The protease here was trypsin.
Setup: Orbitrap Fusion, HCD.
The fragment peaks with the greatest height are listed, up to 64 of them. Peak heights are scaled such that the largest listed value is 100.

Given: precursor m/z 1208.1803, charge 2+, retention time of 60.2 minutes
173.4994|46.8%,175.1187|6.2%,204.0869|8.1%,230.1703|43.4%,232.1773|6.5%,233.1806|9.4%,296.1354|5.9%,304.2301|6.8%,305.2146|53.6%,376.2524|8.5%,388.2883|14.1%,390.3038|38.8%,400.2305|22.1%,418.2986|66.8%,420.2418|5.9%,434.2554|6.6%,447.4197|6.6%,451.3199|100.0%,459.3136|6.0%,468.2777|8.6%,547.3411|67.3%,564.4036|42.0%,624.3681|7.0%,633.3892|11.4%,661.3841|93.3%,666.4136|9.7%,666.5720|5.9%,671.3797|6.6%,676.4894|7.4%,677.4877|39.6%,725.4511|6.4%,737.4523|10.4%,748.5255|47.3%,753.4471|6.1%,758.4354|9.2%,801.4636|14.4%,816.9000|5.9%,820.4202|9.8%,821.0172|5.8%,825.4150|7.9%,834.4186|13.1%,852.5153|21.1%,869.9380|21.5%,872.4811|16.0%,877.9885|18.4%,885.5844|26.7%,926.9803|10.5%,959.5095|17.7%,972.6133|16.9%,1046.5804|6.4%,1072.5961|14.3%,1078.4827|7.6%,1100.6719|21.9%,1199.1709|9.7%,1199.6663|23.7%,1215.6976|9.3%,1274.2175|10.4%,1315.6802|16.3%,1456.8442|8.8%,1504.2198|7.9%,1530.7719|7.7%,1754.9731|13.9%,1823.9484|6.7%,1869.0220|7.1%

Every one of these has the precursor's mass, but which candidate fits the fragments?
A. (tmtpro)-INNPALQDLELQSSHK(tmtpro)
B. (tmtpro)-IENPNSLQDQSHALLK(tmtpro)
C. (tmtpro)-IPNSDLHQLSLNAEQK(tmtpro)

B fits best.

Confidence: 99%
Assignments: y1 +K(tmtpro) at 451.3199, y2 +L at 564.4036, y3 +L at 677.4877, y4 +A at 748.5255, y5 +H at 885.5844, y6 +S at 972.6133, y7 +Q at 1100.6719, y8 +D at 1215.6976, y10 +LQ at 1456.8442, y13 +PNS at 1754.9731, y13²⁺ at 877.9885, y14 +N at 1869.0220, b1 +(tmtpro)-I at 418.2986, b2 +E at 547.3411, b3 +N at 661.3841, b4 +P at 758.4354, b5 +N at 872.4811, b6 +S at 959.5095, b7 +L at 1072.5961, b9 +QD at 1315.6802, b11 +QS at 1530.7719, b12²⁺ +H at 834.4186, b13²⁺ +A at 869.9380, b12-H2O²⁺ at 825.4150, a1 at 390.3038, a3 at 633.3892, precursor-H2O²⁺ at 1199.1709, precursor-NH3²⁺ at 1199.6663, internal SHA at 296.1354, intact tag at 305.2146